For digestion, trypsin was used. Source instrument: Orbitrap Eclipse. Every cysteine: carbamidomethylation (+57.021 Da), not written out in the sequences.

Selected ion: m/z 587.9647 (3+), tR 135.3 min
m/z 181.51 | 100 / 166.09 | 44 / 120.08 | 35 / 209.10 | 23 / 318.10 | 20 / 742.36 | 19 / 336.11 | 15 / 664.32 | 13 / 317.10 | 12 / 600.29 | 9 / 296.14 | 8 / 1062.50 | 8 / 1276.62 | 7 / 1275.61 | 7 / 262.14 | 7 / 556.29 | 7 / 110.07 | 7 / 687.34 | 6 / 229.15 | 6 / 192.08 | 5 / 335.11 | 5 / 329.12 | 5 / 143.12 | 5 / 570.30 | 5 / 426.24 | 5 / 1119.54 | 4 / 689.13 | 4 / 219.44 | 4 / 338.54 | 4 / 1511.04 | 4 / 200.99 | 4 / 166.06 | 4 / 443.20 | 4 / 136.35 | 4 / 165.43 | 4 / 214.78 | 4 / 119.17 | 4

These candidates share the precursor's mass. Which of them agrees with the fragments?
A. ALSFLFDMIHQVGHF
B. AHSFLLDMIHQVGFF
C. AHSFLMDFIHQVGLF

Choice C, AHSFLMDFIHQVGLF. b and y ion matches: 1 for A, 5 for B and 10 for C.

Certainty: 99%
Ions assigned:
  110.07 imm H
  120.08 imm F
  166.09 y1
  209.10 b2
  296.14 b3
  443.20 b4
  556.29 b5
  600.29 b10^2+
  664.32 b11^2+
  687.34 b6
  742.36 b13^2+
  1062.50 b9